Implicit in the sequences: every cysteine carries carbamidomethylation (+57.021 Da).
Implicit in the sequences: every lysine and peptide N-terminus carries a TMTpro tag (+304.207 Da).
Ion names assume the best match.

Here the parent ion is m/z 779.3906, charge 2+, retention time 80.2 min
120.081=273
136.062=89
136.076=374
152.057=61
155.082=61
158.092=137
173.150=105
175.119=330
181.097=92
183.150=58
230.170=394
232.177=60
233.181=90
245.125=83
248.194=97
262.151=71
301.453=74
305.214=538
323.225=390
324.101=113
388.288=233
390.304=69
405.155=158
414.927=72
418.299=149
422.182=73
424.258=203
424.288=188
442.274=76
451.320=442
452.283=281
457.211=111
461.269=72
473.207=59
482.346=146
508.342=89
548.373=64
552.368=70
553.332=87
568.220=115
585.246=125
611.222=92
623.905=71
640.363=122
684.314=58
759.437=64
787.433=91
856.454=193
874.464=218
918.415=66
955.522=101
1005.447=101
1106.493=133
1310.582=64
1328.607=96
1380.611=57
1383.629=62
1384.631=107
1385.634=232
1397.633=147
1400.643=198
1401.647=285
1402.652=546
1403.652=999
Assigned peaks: 175.119 is y1 +R | 262.151 is y2 +S | 422.182 is y3 +C | 585.246 is y4 +Y | 684.314 is y5 +V | 918.415 is y7 +FS | 1005.447 is y8 +S | 1106.493 is y9 +T | 452.283 is b1 +F | 553.332 is b2 +T | 640.363 is b3 +S | 787.433 is b4 +F | 874.464 is b5 +S | 158.092 is y1-NH3 | 245.125 is y2-NH3 | 405.155 is y3-NH3 | 568.220 is y4-NH3 | 856.454 is b5-H2O | 955.522 is b6-H2O | 424.288 is a1 | 759.437 is a4 | 120.081 is immonium F | 136.076 is immonium Y | 305.214 is cleaved tag
Sequences that fit: {"FTSFSVYCSR": "secure"}
PTMs: only the fixed ones; Theoretical neutral mass: 1556.7618 Da; Error: +3.1 ppm; Explained intensity: 38%; Bond coverage: 9 of 9; Organism: Mus musculus; Neutral mass: 1556.767 Da; Stretches of unproven order: none

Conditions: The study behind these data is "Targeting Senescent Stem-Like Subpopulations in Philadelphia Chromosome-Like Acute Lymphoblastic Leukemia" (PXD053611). Sample species: Mus musculus. Conditions of this sample: run type: fraction series; material: leukemia cells from xenograft; health: CRLF2-rearranged Ph-like B-cell acute lymphoblastic leukemia; treatment: ruxolitinib in vivo; extract: TiO2 phosphopeptide enrichment; mixed channels: ruxolitinib 0, 3, 7, 28, 56 days in two xenograft models; fraction: 19. Protease used: trypsin. Precursors were fragmented using HCD; instrument: Q Exactive HF.